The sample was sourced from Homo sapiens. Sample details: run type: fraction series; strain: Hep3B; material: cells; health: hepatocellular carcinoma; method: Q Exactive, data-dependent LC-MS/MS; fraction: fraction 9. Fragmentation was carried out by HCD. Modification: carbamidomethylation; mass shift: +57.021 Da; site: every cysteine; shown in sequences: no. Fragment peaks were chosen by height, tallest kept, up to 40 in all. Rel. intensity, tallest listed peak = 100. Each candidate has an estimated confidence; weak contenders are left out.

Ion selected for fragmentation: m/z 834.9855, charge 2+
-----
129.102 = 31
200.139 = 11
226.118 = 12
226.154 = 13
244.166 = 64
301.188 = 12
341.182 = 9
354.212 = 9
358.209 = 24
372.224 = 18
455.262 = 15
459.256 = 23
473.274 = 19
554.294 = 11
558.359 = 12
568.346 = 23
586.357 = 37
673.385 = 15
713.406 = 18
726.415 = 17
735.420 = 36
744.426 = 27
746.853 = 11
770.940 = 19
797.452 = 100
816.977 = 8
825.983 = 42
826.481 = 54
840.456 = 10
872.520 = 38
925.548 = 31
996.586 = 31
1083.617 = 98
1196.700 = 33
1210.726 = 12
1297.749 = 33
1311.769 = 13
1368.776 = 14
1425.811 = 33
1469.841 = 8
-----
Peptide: KATATISAKPQITNPK (prob. 99%)
Mods: none
Theoretical neutral mass: 1667.9570 Da
Precursor error: -0.3 ppm
Explained intensity: 97%
Backbone bonds with an ion: 12 of 15
Protein match: WW domain-binding protein 11 (WBP11, Q9Y2W2)
Observed mass: 1667.956 Da
Order not shown by the fragments: P10-I12, P15-K16
Labelled peaks:
129.102  y1-H2O
200.139  b2
226.118  internal-PQ
226.154  y2-H2O
244.166  y2
301.188  b3
341.182  y3-NH3
354.212  b4-H2O
358.209  y3
372.224  b4
455.262  b5-H2O
459.256  y4
473.274  b5
554.294  internal-PQITN
558.359  a6
568.346  b6-H2O
586.357  b6
673.385  b7
713.406  b14++
726.415  b8-H2O
735.420  y14++
744.426  b8
770.940  y15++
797.452  y7
825.983  p-H2O++
826.481  p-NH3++
872.520  b9
925.548  y8
996.586  y9
1083.617  y10
1196.700  y11
1210.726  b12
1297.749  y12
1311.769  b13
1368.776  y13
1425.811  b14
1469.841  y14